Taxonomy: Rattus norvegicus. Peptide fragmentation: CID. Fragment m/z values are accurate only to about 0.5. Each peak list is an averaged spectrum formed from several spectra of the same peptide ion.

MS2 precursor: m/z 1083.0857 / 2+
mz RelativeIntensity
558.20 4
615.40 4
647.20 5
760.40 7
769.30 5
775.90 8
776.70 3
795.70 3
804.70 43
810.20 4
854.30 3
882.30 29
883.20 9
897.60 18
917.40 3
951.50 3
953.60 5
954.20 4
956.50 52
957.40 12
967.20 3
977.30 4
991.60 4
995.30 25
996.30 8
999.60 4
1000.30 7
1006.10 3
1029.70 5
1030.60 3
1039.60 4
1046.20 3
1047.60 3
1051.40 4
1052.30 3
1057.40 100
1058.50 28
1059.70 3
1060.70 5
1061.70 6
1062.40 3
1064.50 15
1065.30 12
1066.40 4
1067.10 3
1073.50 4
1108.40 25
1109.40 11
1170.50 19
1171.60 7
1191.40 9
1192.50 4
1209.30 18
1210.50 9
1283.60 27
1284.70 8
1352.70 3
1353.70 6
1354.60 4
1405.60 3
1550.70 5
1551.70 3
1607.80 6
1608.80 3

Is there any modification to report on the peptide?
Yep: cyclisation to pyroglutamate on Q1.

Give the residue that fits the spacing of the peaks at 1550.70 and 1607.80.
The spacing comes out at 57.10. That corresponds to glycine (G), residue mass 57.02.

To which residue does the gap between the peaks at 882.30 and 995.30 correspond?
A residue mass of 113.08, that of leucine or isoleucine (L/I), matches the observed gap of 113.00.

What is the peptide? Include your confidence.
Q[Gln->pyro-Glu]FLWGPGLLITPVLDQGAEK
Probability: 99%

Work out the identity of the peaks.
- b(4), 558.20
- y(6), 647.20
- y(7), 760.40
- b(7), 769.30
- y(15) 2+, 775.90
- y(16) 2+, 804.70
- a(8), 854.30
- b(8), 882.30
- b(8) M+1, 883.20
- y(17) 2+, 897.60
- y(9), 956.50
- y(9) M+1, 957.40
- b(9)-H2O, 977.30
- b(9), 995.30
- b(9) M+1, 996.30
- y(10), 1057.40
- y(10) M+1, 1058.50
- b(10), 1108.40
- b(10) M+1, 1109.40
- y(11), 1170.50
- y(11) M+1, 1171.60
- b(11)-H2O, 1191.40
- b(11), 1209.30
- b(11) M+1, 1210.50
- y(12), 1283.60
- y(12) M+1, 1284.70
- b(13), 1405.60
- y(15), 1550.70
- y(15) M+1, 1551.70
- y(16), 1607.80
- y(16) M+1, 1608.80

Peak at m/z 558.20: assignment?
m/z 558.20 is labelled b(4), which refers to the first 4 residues (QFLW), charge 1+.

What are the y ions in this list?
y6, y7, y9, y10, y11, y12, y15, y16 and y17.